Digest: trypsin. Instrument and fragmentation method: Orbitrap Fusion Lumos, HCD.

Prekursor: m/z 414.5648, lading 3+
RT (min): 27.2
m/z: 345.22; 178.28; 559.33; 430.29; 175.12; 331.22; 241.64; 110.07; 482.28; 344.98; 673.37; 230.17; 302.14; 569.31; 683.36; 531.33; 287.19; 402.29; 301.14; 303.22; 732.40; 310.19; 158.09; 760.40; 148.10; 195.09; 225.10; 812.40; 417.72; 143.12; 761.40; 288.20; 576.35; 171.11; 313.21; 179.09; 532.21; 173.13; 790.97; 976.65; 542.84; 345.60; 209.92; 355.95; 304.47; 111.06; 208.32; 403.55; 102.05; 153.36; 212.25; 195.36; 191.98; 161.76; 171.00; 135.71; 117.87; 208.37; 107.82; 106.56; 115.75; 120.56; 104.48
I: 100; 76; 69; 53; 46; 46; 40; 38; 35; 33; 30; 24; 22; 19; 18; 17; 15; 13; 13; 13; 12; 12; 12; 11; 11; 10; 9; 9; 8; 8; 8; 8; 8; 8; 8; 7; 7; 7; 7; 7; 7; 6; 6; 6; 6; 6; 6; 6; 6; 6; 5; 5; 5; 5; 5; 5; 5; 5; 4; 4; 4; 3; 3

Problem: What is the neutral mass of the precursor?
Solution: Neutral mass = 3 × (m/z − 1.00728) = 1240.673 Da.

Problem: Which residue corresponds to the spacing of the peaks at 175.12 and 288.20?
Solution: The distance between the peaks is 113.08, which fits the residue mass of leucine or isoleucine (L/I), 113.08.

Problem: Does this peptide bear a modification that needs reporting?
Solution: Yes, this peptide has a TMT 6/10/11-plex tag on the N-terminus.

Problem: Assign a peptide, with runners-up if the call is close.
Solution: {"[TMT6plex]-TVENSHGLR": 0.99}

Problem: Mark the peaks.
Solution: {"immonium E": 102.05, "immonium H": 110.07, "internal GL-CO": 143.12, "y1-NH3": 158.09, "internal GL": 171.11, "y1": 175.12, "internal HG": 195.09, "internal SH": 225.10, "cleaved tag": 230.17, "y4 2+": 241.64, "y2": 288.20, "a1": 303.22, "b1": 331.22, "y3": 345.22, "a2": 402.29, "b2": 430.29, "y4": 482.28, "a3": 531.33, "b3": 559.33, "y5": 569.31, "b4": 673.37, "y6": 683.36, "a5": 732.40, "b5": 760.40, "y7": 812.40}

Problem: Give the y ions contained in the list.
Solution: y1, y2, y3, y4, y5, y6 and y7.

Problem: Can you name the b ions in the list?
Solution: b1, b2, b3, b4 and b5.